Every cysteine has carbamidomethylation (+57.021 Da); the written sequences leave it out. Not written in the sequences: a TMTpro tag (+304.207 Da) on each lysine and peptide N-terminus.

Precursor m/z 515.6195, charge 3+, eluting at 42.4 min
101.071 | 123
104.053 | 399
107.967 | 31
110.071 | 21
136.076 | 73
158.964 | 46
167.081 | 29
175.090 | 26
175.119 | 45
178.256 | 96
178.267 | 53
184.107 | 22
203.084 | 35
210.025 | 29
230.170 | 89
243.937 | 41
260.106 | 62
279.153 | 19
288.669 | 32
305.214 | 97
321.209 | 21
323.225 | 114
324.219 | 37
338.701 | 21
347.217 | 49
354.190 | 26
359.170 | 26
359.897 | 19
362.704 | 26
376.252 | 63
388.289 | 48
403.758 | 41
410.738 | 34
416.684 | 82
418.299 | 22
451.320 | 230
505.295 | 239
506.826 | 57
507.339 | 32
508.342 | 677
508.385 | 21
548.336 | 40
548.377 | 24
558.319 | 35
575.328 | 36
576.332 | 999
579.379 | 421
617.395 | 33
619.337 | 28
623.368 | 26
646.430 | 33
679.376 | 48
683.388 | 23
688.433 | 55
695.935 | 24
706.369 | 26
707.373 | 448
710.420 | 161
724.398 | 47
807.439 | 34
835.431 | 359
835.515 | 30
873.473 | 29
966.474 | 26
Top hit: AEAMQMAGK (0.99)
Molecular formula: C53[13C]14H115N13[15N]4O19S2 | Precursor error: +1.2 ppm | Matched intensity: 72% | Observed mass: 1543.837 Da | Residues the ladder does not order: none
Interpreted peaks: 101.07 imm. Q, 104.05 imm. M, 175.09 internal-AM-CO, 203.08 internal-AM, 260.11 internal-MQ, 305.21 cleaved tag, 376.25 b1, 451.32 y1, 505.30 b2, 508.34 y2, 548.34 a3, 558.32 b3-H2O, 576.33 b3, 579.38 y3, 679.38 a4, 707.37 b4, 710.42 y4, 807.44 a5, 835.43 b5, 966.47 b6

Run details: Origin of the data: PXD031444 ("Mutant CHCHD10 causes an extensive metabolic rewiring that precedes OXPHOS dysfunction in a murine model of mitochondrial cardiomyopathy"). Organism(s): Mus musculus. Sample details: material: heart. Proteins were proteolysed with trypsin. The measurements used Orbitrap Fusion Lumos as the mass spectrometer and HCD for fragmentation.